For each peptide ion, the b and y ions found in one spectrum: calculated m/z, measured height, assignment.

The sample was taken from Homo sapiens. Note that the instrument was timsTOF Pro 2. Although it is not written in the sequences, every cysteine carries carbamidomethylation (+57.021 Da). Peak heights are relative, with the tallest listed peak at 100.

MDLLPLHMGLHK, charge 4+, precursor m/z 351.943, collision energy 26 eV
284.172 44 <y2>
454.277 72 <y4>
585.318 100 <y5>
722.377 59 <y6>
835.461 75 <y7>
932.513 77 <y8>

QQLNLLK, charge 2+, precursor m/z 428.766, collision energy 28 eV
257.124 20 <b2>
260.197 23 <y2>
370.208 45 <b3>
373.281 34 <y3>
487.324 72 <y4>
597.336 100 <b5>
600.408 41 <y5>
710.420 33 <b6>

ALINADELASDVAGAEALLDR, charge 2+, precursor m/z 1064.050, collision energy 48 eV
290.146 39 <y2>
298.213 9 <b3>
403.230 20 <y3>
412.255 6 <b4>
483.293 78 <b5>
516.314 26 <y4>
587.351 29 <y5>
598.320 25 <b6>
716.394 26 <y6>
727.362 77 <b7>
787.431 33 <y7>
840.446 88 <b8>
844.452 100 <y8>
911.483 49 <b9>
915.489 70 <y9>
998.515 18 <b10>
1014.558 21 <y10>
1113.542 11 <b11>
1129.585 34 <y11>
1212.611 9 <b12>
1216.617 85 <y12>
1283.648 12 <b13>
1287.654 42 <y13>
1340.669 5 <b14>
1400.738 27 <y14>
1411.706 4 <b15>
1529.781 3 <y15>
1540.749 5 <b16>
1611.786 4 <b17>
1644.807 7 <y16>